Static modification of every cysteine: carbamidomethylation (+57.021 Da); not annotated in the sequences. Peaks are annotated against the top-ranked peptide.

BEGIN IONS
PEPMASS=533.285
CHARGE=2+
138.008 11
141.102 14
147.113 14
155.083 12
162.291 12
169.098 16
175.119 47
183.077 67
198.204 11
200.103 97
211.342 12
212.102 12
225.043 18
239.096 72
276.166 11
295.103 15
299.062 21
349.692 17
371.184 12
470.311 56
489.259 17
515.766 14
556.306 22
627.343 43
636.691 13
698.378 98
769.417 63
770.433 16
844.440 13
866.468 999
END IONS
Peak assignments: y1 at 175.119 | y4 at 556.306 | y5 at 627.343 | y6 at 698.378 | y6^2 at 349.692 | y7 at 769.417 | y8 at 866.468 | b2 at 200.103 | y9-NH3^2 at 489.259 | b2-NH3 at 183.077 | int. PA-CO at 141.102 | int. PA at 169.098
Likeliest peptide: AQPAAAHMLR, probability 0.99
Mods: none; Formula: C45H76N16O12S; Bonds covered: 6 of 9; Source protein: Translation initiation factor eIF2B subunit delta (LOC113496780, A0A7E5VUG7); Species: Trichoplusia ni; Measured neutral mass: 1064.555 Da

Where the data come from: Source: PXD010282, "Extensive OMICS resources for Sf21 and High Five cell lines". Organisms in this study: Spodoptera frugiperda and Trichoplusia ni. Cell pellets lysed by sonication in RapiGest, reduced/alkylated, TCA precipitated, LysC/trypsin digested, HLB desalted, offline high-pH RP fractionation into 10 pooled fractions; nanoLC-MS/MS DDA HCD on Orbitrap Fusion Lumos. Sample details: strain: High Five; material: cells; extract: tryptic peptides, high pH reversed-phase prefractionated; method: MaxQuant Andromeda peak list, HCD FTMS. Digest: trypsin. Fragment m/z values are singly charged equivalents where a charge could be assigned, and as recorded otherwise.